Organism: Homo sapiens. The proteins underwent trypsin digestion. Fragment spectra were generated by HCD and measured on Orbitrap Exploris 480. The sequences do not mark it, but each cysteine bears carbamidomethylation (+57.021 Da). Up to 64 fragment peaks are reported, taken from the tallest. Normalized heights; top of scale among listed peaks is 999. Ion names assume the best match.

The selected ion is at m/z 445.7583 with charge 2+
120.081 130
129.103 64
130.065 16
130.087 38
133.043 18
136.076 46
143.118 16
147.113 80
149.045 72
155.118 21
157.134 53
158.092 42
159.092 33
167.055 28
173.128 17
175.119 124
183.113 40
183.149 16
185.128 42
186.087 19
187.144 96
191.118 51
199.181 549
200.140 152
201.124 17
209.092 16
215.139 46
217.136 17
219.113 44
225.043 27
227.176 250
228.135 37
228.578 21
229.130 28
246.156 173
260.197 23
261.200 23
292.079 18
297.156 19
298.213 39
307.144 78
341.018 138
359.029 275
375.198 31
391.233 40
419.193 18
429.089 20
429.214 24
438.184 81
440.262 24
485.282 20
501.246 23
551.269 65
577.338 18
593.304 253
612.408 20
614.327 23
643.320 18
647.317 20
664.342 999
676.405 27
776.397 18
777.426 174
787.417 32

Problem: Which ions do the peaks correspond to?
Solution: y1+ at 175.119, y2+ at 246.156, y3+ at 375.198, y5+ at 593.304, y5++ at 297.156, y6+ at 664.342, y7+ at 777.426, b2+ at 227.176, b3+ at 298.213, y1-NH3+ at 158.092, y2-NH3+ at 229.130, y4-NH3+ at 429.214, y6-NH3+ at 647.317, a2+ at 199.181, int LA-CO at 157.134, int LA at 185.128, int AF-CO at 191.118, int AF at 219.113, int AFAE at 419.193, imm. F at 120.081

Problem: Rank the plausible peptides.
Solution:
#1 LLAFAEAR: near certain, 99%

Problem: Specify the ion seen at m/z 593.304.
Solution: At m/z 593.304 the ion is y5+, which denotes the last 5 residues (FAEAR), charge 1+.

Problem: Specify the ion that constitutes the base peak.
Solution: m/z 664.342 is identified as y6+, representing the last 6 residues (AFAEAR), charge 1+.